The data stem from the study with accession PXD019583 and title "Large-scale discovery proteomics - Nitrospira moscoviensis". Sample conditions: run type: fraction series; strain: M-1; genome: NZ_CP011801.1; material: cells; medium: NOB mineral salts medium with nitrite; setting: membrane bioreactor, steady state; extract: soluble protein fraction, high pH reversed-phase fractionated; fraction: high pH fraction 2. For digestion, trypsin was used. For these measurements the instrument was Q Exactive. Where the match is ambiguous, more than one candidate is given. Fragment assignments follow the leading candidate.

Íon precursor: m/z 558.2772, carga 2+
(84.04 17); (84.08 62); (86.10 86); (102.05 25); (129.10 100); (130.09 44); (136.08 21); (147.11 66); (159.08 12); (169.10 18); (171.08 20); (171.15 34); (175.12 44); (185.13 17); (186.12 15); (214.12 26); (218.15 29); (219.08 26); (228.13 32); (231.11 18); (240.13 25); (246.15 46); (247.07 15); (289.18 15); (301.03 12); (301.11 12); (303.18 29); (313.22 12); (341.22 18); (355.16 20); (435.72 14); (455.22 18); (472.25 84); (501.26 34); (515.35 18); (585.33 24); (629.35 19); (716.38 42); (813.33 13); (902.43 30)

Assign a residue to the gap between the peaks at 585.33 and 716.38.
The step is 131.05; methionine (M) has residue mass 131.04 and matches it.

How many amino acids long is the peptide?
10 residues in total.

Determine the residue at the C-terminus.
R (arginine).

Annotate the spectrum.
- y(1) +R, 175.12
- y(2) +A, 246.15
- y(4) +PE, 472.25
- y(5) +I, 585.33
- y(6) +M, 716.38
- y(8) +GE, 902.43
- b(2) +VN, 214.12
- y(4)-NH3, 455.22
- a(2), 186.12
- int(NGE), 301.11
- imm. E-H2O, 84.04
- imm. L/I, 86.10
- imm. E, 102.05

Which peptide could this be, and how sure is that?
VNGEMIPEAR
Match confidence: 0.99
Next best: none close

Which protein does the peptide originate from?
Dihydrofolate synthase/folylpolyglutamate synthase (folC, A0A0K2GAG2), residues 87 to 96.